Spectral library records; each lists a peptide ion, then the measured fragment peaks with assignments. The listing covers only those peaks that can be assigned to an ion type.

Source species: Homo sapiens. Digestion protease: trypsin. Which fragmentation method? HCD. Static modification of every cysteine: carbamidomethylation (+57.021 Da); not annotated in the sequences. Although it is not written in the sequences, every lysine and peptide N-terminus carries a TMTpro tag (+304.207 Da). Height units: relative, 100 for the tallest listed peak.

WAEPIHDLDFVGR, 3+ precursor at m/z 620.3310
<peaks>
#1 110.071   100 "imm(H)"
#2 112.087   5 "imm(R-NH3)"
#3 120.081   16 "imm(F)"
#4 158.092   10 "y1-NH3"
#5 159.092   34 "imm(W)"
#6 175.119   46 "y1"
#7 215.114   4 "y2-NH3"
#8 232.140   5 "y2"
#9 253.093   14 "HD internal"
#10 305.215   8 "intact tag"
#11 344.145   5 "DLD internal"
#12 463.227   3 "PIHD internal"
#13 463.299   5 "a1"
#14 478.277   29 "y4"
#15 479.740   16 "y8^2"
#16 481.205   6 "HDLD internal"
#17 491.295   17 "b1"
#18 562.332   28 "b2"
#19 577.301   3 "b7^2"
#20 593.303   11 "y5"
#21 663.379   8 "a3"
#22 691.375   67 "b3"
#23 706.382   28 "y6"
#24 788.424   10 "b4"
#25 821.413   41 "y7"
#26 873.516   7 "a5"
#27 901.511   14 "b5"
#28 958.473   26 "y8"
#29 1071.554   5 "y9"
#30 1168.609   13 "y10"
#31 1368.685   4 "y12"
</peaks>
Probability correct: 99%

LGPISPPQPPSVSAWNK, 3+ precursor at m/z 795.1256
<peaks>
#1 157.097   9 "SP-CO internal"
#2 159.091   30 "imm(W)"
#3 167.081   6 "SP-H2O internal"
#4 167.118   5 "PP-CO internal"
#5 185.092   13 "SP internal"
#6 195.113   10 "PP internal"
#7 226.118   16 "PQ internal"
#8 264.134   9 "SPP-H2O internal"
#9 282.144   17 "SPP internal"
#10 305.214   29 "intact tag"
#11 323.171   48 "PPQ internal"
#12 381.212   15 "PPSV internal"
#13 390.304   14 "a1"
#14 410.204   6 "SPPQ internal"
#15 418.299   45 "b1"
#16 451.320   56 "y1"
#17 468.245   10 "PPSVS internal"
#18 475.320   49 "b2"
#19 539.283   7 "PPSVSA internal"
#20 565.362   46 "y2"
#21 572.376   5 "b3"
#22 596.840   8 "y8^2"
#23 645.361   55 "y9^2"
#24 645.862   86 "y9^2 13C"
#25 657.461   33 "a4"
#26 685.456   55 "b4"
#27 734.413   4 "y3-NH3"
#28 744.491   15 "a5"
#29 751.442   43 "y3"
#30 754.478   44 "b5-H2O"
#31 772.488   100 "b5"
#32 806.446   5 "y12^2"
#33 822.480   16 "y4"
#34 909.509   29 "y5"
#35 1008.581   6 "y6"
#36 1066.662   7 "a8"
#37 1067.664   8 "a8 13C"
#38 1094.653   26 "b8"
#39 1095.652   28 "b8 13C"
#40 1192.673   8 "y8"
#41 1289.714   17 "y9"
</peaks>
Probability correct: 99%

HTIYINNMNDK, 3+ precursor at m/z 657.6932
<peaks>
#1 110.071   5 "imm(H)"
#2 136.075   89 "imm(Y)"
#3 187.144   6 "TI-CO internal"
#4 201.098   4 "NN-CO internal"
#5 215.139   4 "TI internal"
#6 218.095   7 "NM-CO internal"
#7 221.641   21 "b1^2"
#8 228.134   8 "IN internal"
#9 229.093   17 "NN internal"
#10 246.091   5 "NM internal"
#11 249.160   45 "IY-CO internal"
#12 263.159   47 "b2-H2O^2"
#13 272.165   79 "b2^2"
#14 277.154   13 "IY internal"
#15 305.215   38 "intact tag"
#16 319.701   36 "b3-H2O^2"
#17 328.707   68 "b3^2"
#18 342.177   5 "INN internal"
#19 360.133   5 "NNM internal"
#20 391.196   7 "YIN internal"
#21 401.234   5 "b4-H2O^2"
#22 410.238   64 "b4^2"
#23 414.280   14 "a1"
#24 442.274   64 "b1"
#25 451.321   74 "y1"
#26 466.780   9 "b5^2"
#27 467.282   9 "b5^2 13C"
#28 515.329   6 "a2"
#29 523.804   15 "b6^2"
#30 525.311   44 "b2-H2O"
#31 543.322   100 "b2"
#32 548.337   4 "y2-H2O"
#33 566.348   51 "y2"
#34 572.311   6 "b7-NH3^2"
#35 572.811   8 "b7-NH3^2 13C"
#36 580.823   6 "b7^2"
#37 581.324   6 "b7^2 13C"
#38 628.410   20 "a3"
#39 638.395   26 "b3-H2O"
#40 646.340   5 "b8^2"
#41 662.379   5 "y3-H2O"
#42 663.364   16 "y3-NH3"
#43 680.390   80 "y3"
#44 791.474   13 "a4"
#45 801.457   5 "b4-H2O"
#46 811.431   22 "y4"
#47 819.469   57 "b4"
#48 908.453   11 "y5-NH3"
#49 925.474   11 "y5"
#50 932.553   11 "b5"
#51 1022.490   9 "y6-NH3"
#52 1023.491   9 "y6-NH3 13C"
#53 1039.516   8 "y6"
#54 1040.518   10 "y6 13C"
#55 1046.597   5 "b6"
</peaks>
Probability correct: 99%